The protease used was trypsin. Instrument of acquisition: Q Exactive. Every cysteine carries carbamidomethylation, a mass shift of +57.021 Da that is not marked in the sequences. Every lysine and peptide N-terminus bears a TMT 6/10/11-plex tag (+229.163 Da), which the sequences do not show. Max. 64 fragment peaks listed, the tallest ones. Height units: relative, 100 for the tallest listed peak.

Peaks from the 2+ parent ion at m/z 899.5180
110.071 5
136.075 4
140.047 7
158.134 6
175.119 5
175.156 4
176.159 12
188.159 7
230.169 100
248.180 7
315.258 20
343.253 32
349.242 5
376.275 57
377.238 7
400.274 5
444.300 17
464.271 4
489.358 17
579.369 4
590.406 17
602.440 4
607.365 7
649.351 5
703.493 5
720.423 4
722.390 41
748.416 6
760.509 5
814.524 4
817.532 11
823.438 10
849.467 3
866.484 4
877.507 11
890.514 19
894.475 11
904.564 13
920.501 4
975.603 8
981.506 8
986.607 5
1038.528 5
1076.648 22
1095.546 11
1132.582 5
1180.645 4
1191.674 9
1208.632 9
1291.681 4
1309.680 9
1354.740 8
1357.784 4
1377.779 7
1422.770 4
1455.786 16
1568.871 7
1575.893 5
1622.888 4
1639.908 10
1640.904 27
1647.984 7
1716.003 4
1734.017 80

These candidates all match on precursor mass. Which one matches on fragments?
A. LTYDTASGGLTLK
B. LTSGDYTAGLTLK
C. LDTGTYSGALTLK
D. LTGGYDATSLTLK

LTYDTASGGLTLK, option A.

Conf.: 0.99
Peak annotations:
230.169  tag ion
376.275  y(1)
722.390  b(4)
343.253  b(1)
1076.648  y(9)
315.258  a(1)
890.514  precursor-H2O++
489.358  y(2)
590.406  y(3)
444.300  b(2)
1455.786  y(12)
904.564  y(7)
1095.546  b(9)
817.532  y(6)
894.475  b(6)
823.438  b(5)
1309.680  b(11)
1191.674  y(10)
1208.632  b(10)
975.603  y(8)
1354.740  y(11)
981.506  b(7)
607.365  b(3)
760.509  y(5)
703.493  y(4)
1038.528  b(8)
1422.770  b(12)
136.075  imm(Y)
579.369  a(3)
1291.681  b(11)-H2O
1180.645  a(10)
866.484  a(6)